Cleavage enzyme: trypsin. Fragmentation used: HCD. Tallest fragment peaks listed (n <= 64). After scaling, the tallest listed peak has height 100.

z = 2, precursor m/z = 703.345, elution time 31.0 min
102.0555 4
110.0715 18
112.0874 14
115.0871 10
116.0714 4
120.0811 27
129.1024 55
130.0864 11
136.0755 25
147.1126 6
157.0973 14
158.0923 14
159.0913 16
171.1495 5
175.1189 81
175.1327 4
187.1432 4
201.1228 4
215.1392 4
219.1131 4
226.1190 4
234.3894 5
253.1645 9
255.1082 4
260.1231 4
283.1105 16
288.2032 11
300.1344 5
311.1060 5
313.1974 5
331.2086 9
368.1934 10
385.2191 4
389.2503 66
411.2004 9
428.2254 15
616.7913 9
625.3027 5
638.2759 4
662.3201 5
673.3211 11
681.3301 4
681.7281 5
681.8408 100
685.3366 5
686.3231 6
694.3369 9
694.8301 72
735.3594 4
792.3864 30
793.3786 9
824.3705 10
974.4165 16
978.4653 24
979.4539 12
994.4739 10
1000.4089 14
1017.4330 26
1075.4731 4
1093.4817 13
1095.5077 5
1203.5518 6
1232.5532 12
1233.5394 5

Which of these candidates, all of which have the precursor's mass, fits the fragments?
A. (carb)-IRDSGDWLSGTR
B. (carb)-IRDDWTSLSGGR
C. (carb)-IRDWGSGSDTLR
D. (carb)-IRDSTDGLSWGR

C. Matched b and y fragment ions: 7 for A, 7 for B, 12 for C and 7 for D.

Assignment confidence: 99%
Explained peaks: 112.09 R-NH3 immonium; 129.10 a1; 157.10 b1; 158.09 y1-NH3; 159.09 W immonium; 175.12 y1; 187.14 int. TL-CO; 215.14 int. TL; 288.20 y2; 313.20 b2; 389.25 y3; 411.20 b3-NH3; 428.23 b3; 616.79 y11-NH3++; 625.30 y11++; 694.34 p-H2O++; 694.83 p-NH3++; 735.36 y7; 792.39 y8; 978.47 y9; 1000.41 b9-NH3; 1017.43 b9; 1075.47 y10-H2O; 1093.48 y10; 1232.55 y11-NH3